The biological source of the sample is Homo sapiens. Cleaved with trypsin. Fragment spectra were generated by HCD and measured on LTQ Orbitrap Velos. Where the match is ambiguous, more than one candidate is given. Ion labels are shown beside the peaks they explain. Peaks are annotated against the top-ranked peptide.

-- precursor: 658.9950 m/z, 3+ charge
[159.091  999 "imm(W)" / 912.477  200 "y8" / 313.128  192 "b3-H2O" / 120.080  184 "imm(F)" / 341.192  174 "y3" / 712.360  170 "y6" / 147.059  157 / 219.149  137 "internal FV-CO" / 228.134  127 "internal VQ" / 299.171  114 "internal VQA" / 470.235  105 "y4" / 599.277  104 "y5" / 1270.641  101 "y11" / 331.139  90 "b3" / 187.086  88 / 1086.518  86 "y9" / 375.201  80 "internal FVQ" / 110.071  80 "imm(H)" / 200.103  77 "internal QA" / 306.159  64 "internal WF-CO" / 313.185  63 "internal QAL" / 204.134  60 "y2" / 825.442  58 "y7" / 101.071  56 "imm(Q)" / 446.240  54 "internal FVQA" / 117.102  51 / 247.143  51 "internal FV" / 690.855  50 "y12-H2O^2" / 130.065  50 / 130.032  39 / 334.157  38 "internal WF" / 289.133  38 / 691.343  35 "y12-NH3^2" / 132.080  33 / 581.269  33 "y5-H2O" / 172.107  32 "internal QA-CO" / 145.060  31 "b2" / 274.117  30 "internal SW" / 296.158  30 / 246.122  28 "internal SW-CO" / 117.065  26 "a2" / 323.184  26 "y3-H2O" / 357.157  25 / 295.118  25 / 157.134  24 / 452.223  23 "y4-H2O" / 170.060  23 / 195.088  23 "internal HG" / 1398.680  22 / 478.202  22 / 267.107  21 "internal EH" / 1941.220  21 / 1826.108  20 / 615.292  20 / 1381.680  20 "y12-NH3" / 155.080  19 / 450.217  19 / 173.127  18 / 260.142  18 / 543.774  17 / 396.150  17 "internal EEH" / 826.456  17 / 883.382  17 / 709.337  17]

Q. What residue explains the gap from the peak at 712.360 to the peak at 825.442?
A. Spacing 113.082 -> leucine or isoleucine (L/I), residue mass 113.084.

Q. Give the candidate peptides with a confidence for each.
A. GSWFVQALC(+71.04)SILEEHGK - 90%

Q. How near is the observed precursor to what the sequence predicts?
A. Against the calculated m/z of 658.9963, the error is -1.9 ppm.

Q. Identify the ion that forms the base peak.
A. The m/z 159.091 peak is imm(W), meaning the immonium ion of tryptophan.

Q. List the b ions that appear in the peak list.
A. b2 and b3.

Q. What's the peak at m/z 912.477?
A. The signal at m/z 912.477 is annotated y8: the last 8 residues (SILEEHGK), charge 1+.